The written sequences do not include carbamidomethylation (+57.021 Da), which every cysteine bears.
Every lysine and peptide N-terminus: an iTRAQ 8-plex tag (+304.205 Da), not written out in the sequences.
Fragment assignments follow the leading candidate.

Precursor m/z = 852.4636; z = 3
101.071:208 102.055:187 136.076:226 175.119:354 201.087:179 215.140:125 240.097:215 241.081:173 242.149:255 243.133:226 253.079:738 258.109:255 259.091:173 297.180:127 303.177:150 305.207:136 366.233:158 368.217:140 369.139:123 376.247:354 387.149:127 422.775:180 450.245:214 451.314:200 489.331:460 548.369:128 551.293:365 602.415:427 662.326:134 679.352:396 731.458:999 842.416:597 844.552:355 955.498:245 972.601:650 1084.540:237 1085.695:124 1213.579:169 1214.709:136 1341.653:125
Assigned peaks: 175.119 -> y1, 303.177 -> y2, 450.245 -> y3, 551.293 -> y4, 679.352 -> y5, 842.416 -> y6, 955.498 -> y7, 1084.540 -> y8, 1213.579 -> y9, 1341.653 -> y10, 376.247 -> b1, 489.331 -> b2, 602.415 -> b3, 731.458 -> b4, 844.552 -> b5, 972.601 -> b6, 1085.695 -> b7, 662.326 -> y5-NH3, 215.140 -> int. LE-CO, 240.097 -> int. EQ-H2O, 241.081 -> int. EE-H2O, 242.149 -> int. LQ, 243.133 -> int. LE, 258.109 -> int. EQ, 259.091 -> int. EE, 369.139 -> int. EQE-H2O, 387.149 -> int. EQE, 101.071 -> immonium Q, 102.055 -> immonium E, 136.076 -> immonium Y
Sequence: ALLELQLEQEELYQTFQR
Probability correct: 99%
Modified residues: only the fixed ones
Chemical formula: C108[13C]7H183N28[15N]O36
Precursor error: +4.1 ppm
Backbone bonds with an ion: 17 of 17
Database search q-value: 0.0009

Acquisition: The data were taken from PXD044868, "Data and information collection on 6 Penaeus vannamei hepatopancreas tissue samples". The sample analysed here came from Penaeus vannamei. Experimental condition: material: hepatopancreas; treatment: white spot syndrome virus infection; time: 12 h post infection. The protease here was trypsin. Acquisition was done on Q Exactive HF.